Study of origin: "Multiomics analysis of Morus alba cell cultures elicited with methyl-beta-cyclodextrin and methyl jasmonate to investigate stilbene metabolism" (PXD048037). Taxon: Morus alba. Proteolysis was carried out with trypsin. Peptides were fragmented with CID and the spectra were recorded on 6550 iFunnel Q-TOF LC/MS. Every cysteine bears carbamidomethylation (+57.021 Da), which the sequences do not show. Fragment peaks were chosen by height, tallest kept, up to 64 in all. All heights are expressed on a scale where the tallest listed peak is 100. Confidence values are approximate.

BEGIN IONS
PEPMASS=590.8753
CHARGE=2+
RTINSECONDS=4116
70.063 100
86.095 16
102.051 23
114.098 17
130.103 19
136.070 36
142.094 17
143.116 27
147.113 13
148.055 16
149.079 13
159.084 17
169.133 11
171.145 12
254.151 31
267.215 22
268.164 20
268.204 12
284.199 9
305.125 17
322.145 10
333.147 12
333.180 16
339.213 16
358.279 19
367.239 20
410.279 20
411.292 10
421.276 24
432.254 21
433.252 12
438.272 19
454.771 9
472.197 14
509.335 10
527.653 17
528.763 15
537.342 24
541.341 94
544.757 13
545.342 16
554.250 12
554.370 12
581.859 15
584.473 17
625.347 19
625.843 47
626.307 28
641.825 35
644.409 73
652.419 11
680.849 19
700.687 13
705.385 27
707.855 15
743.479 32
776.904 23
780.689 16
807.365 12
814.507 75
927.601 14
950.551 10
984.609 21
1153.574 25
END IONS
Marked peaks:
y4	432.254
y5	545.342
y6	644.409
y7	743.479
y8	814.507
y9	927.601
y11^2	541.341
b3	254.151
b4	367.239
b5	438.272
b6	537.342
a2	169.133
a5	410.279
internal PGL	268.164
internal LAV	284.199
L/I immonium	86.095
Match: VPGLAVVIVGTR (prob. 99%)
Formula: C54H97N15O14
Calculated monoisotopic mass: 1179.7339 Da
Precursor error: +1.8 ppm
Intensity explained: 35%
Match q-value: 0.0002
From protein: Bifunctional protein FolD (L484_009083, W9R8B6)
Location: 41-52
Precursor neutral mass: 1179.736 Da